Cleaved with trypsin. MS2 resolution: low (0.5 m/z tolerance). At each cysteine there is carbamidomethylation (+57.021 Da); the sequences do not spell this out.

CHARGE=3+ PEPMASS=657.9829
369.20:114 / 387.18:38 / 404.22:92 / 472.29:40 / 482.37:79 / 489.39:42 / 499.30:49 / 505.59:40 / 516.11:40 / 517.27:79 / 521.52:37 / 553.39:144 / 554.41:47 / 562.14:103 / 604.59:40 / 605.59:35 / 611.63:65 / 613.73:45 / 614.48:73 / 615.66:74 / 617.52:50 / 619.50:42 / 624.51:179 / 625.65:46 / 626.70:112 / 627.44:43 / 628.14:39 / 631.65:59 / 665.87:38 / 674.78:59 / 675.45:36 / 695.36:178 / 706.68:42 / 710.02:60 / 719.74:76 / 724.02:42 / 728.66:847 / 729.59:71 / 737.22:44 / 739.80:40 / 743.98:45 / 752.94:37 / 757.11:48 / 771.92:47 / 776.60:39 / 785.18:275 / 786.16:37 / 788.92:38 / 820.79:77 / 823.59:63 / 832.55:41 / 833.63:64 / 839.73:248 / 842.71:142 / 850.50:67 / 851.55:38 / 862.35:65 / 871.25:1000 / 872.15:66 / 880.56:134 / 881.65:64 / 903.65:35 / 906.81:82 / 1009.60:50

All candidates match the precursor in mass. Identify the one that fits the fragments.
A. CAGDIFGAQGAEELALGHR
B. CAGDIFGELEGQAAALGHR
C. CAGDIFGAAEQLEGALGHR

Best fit: B
Matched ions (b and y): 11 for A, 19 for B and 12 for C.

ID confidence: confident, 99%
Fragment ions: y3 (369.20); y4 (482.37); y5 (553.39); y6 (624.51); y7 (695.36); y8 (823.59); y9 (880.56); y10 (1009.60); y12++ (626.70); y14++ (728.66); y15++ (785.18); y16++ (842.71); y17++ (871.25); y18++ (906.81); b4 (404.22); b5 (517.27); b8 (850.50); b5-H2O (499.30); y11++ or y16+++ (562.14); y5 M+1 (554.41); y6 M+1 (625.65); b8 M+1 (851.55); y9 M+1 (881.65)